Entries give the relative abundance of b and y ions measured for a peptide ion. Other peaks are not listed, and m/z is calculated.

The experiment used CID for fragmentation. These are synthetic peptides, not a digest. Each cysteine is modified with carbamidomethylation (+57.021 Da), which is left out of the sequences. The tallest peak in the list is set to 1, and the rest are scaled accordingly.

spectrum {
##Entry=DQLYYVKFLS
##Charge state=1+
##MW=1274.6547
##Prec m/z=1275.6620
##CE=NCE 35
MZ | norm. int. | Annotation
494.30 | 0.080 | y4
520.24 | 0.060 | b4
593.37 | 0.060 | y5
683.30 | 0.160 | b5
756.43 | 0.040 | y6
782.37 | 0.320 | b6
910.47 | 0.030 | b7
919.49 | 0.030 | y7
1032.58 | 0.020 | y8
1057.54 | 0.790 | b8
1160.64 | 0.110 | y9
1170.62 | 1.000 | b9
}

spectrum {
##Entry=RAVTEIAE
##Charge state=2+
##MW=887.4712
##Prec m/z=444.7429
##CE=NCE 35
MZ | norm. int. | Annotation
148.06 | 0.300 | y1
219.10 | 0.310 | y2
327.21 | 0.030 | b3
332.18 | 0.080 | y3
335.70 | 0.080 | b6 2+
371.22 | 0.520 | b7 2+
428.26 | 0.040 | b4
461.22 | 0.020 | y4
557.30 | 0.130 | b5
562.27 | 0.030 | y5
670.39 | 0.610 | b6
741.43 | 1.000 | b7
}

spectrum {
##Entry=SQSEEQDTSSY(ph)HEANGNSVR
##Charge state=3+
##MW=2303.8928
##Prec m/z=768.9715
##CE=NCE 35
MZ | norm. int. | Annotation
303.13 | 0.010 | b3
532.28 | 0.020 | y5
561.22 | 0.010 | b5
646.33 | 0.020 | y6
657.27 | 0.030 | y11 2+
689.27 | 0.010 | b6
700.78 | 0.050 | y12 2+
717.36 | 0.020 | y7
751.31 | 0.150 | y13 2+
804.30 | 0.020 | b7
808.82 | 0.110 | y14 2+
846.41 | 0.010 | y8
872.85 | 0.020 | y15 2+
887.32 | 0.020 | b15 2+
937.37 | 0.090 | y16 2+
1001.89 | 0.100 | y17 2+
1045.41 | 1.000 | y18 2+
}

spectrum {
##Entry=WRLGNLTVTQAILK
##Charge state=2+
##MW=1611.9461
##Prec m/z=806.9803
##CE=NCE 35
MZ | norm. int. | Annotation
260.20 | 0.180 | y2
343.19 | 0.115 | b2
373.28 | 0.082 | y3
444.32 | 0.164 | y4
456.27 | 0.066 | b3
513.29 | 0.115 | b4
521.30 | 0.066 | b9 2+
550.84 | 0.033 | y10 2+
572.38 | 0.131 | y5
579.35 | 0.066 | y11 2+
585.32 | 0.148 | b10 2+
620.84 | 0.688 | b11 2+
627.34 | 0.164 | b5
635.89 | 0.098 | y12 2+
673.42 | 0.312 | y6
677.39 | 0.344 | b12 2+
713.94 | 0.098 | y13 2+
733.93 | 0.197 | b13 2+
740.42 | 0.229 | b6
772.49 | 0.148 | y7
841.47 | 0.148 | b7
873.54 | 0.131 | y8
940.54 | 0.394 | b8
986.62 | 0.066 | y9
1041.58 | 0.180 | b9
1100.67 | 0.066 | y10
1157.69 | 0.082 | y11
1169.64 | 0.246 | b10
1240.68 | 0.524 | b11
1270.77 | 0.180 | y12
1353.76 | 1.000 | b12
1466.85 | 0.459 | b13
}

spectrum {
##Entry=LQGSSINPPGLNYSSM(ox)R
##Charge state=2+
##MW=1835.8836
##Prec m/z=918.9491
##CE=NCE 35
MZ | norm. int. | Annotation
473.24 | 0.010 | b5
496.22 | 0.020 | y4
569.27 | 0.070 | y10 2+
586.32 | 0.030 | b6
659.28 | 0.030 | y5
682.84 | 0.070 | y12 2+
700.36 | 0.160 | b7
773.32 | 0.070 | y6
797.42 | 0.030 | b8
798.38 | 0.040 | y15 2+
862.41 | 0.010 | y16 2+
886.41 | 0.190 | y7
894.47 | 0.010 | b9
943.43 | 0.030 | y8
1040.48 | 0.090 | y9
1064.57 | 0.030 | b11
1137.54 | 1.000 | y10
1178.62 | 0.020 | b12
1251.58 | 0.280 | y11
1341.68 | 0.010 | b13
1364.66 | 0.030 | y12
1451.69 | 0.020 | y13
1595.75 | 0.020 | y15
1662.78 | 0.010 | b16
}

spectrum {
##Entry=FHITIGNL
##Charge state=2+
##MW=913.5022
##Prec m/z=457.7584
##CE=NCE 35
MZ | norm. int. | Annotation
132.10 | 0.073 | y1
246.14 | 0.156 | y2
285.13 | 0.146 | b2
303.17 | 0.354 | y3
384.22 | 0.146 | y7 2+
392.21 | 0.427 | b7 2+
398.22 | 0.344 | b3
416.25 | 0.229 | y4
499.27 | 0.219 | b4
517.30 | 0.198 | y5
612.35 | 0.552 | b5
630.38 | 0.083 | y6
669.37 | 0.240 | b6
767.44 | 0.073 | y7
783.41 | 1.000 | b7
}

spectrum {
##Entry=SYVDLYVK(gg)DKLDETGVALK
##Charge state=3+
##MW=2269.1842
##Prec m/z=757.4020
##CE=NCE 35
MZ | norm. int. | Annotation
244.17 | 0.010 | y5 2+
251.10 | 0.120 | b2
331.23 | 0.030 | y3
350.17 | 0.060 | b3
359.21 | 0.020 | y7 2+
416.72 | 0.030 | y8 2+
430.30 | 0.020 | y4
465.20 | 0.060 | b4
473.27 | 0.020 | y9 2+
487.32 | 0.040 | y5
537.31 | 0.080 | y10 2+
578.28 | 0.090 | b5
588.37 | 0.050 | y6
594.83 | 0.250 | y11 2+
599.29 | 0.050 | b9 2+
663.34 | 0.100 | b10 2+
715.90 | 0.210 | y12 2+
717.41 | 0.120 | y7
719.88 | 0.240 | b11 2+
741.35 | 0.080 | b6
765.43 | 0.080 | y13 2+
777.40 | 0.040 | b12 2+
832.44 | 0.220 | y8
840.41 | 0.070 | b7
841.92 | 0.060 | b13 2+
846.96 | 0.260 | y14 2+
892.44 | 0.030 | b14 2+
903.50 | 0.150 | y15 2+
920.95 | 0.020 | b15 2+
945.53 | 0.190 | y9
961.02 | 0.860 | y16 2+
970.49 | 0.030 | b16 2+
1006.00 | 0.030 | b17 2+
1010.55 | 1.000 | y17 2+
1062.55 | 0.010 | b18 2+
1073.62 | 0.020 | y10
1082.55 | 0.030 | b8
1092.08 | 0.020 | y18 2+
1188.65 | 0.070 | y11
1197.58 | 0.050 | b9
}

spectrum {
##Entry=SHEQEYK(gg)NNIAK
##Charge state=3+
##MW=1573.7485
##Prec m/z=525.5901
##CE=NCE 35
MZ | norm. int. | Annotation
218.15 | 0.260 | y2
225.10 | 0.300 | b2
241.60 | 0.020 | b4 2+
280.16 | 0.010 | y5 2+
306.12 | 0.010 | b5 2+
331.23 | 0.130 | y3
354.14 | 0.150 | b3
387.66 | 0.040 | b6 2+
401.23 | 0.340 | y6 2+
445.28 | 0.230 | y4
482.20 | 0.480 | b4
482.76 | 0.660 | y7 2+
508.73 | 0.540 | b7 2+
547.29 | 0.050 | y8 2+
559.32 | 1.000 | y5
565.75 | 0.150 | b8 2+
611.24 | 0.830 | b5
622.77 | 0.220 | b9 2+
675.84 | 0.370 | y10 2+
679.31 | 0.370 | b10 2+
714.83 | 0.360 | b11 2+
744.37 | 0.050 | y11 2+
774.31 | 0.390 | b6
801.46 | 0.300 | y6
964.52 | 0.040 | y7
1016.44 | 0.020 | b7
1093.56 | 0.010 | y8
1130.49 | 0.020 | b8
}

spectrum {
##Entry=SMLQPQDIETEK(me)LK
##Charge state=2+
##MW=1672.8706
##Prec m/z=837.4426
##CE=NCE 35
MZ | norm. int. | Annotation
332.16 | 0.060 | b3
402.31 | 0.020 | y3
460.22 | 0.050 | b4
495.28 | 0.010 | y8 2+
531.35 | 0.010 | y4
557.28 | 0.010 | b5
559.31 | 0.020 | y9 2+
607.83 | 0.220 | y10 2+
632.40 | 0.050 | y5
671.86 | 0.050 | y11 2+
707.85 | 0.020 | b12 2+
728.41 | 0.180 | y12 2+
761.44 | 0.050 | y6
764.39 | 0.030 | b13 2+
793.93 | 0.120 | y13 2+
800.36 | 0.070 | b7
874.52 | 0.190 | y7
913.44 | 0.010 | b8
989.55 | 0.050 | y8
1042.49 | 0.020 | b9
1117.61 | 0.030 | y9
1214.66 | 1.000 | y10
1272.58 | 0.020 | b11
1342.72 | 0.030 | y11
1455.81 | 0.020 | y12
1527.77 | 0.030 | b13
}

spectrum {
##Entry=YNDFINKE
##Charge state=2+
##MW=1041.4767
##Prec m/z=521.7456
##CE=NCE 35
MZ | norm. int. | Annotation
148.06 | 0.020 | y1
276.16 | 0.190 | y2
278.11 | 0.480 | b2
325.68 | 0.010 | y5 2+
390.20 | 0.640 | y3
393.14 | 0.380 | b3
440.21 | 0.020 | y7 2+
448.22 | 0.050 | b7 2+
503.28 | 0.670 | y4
540.21 | 0.160 | b4
650.35 | 0.410 | y5
653.29 | 0.300 | b5
765.38 | 1.000 | y6
767.34 | 0.160 | b6
879.42 | 0.180 | y7
895.43 | 0.280 | b7
}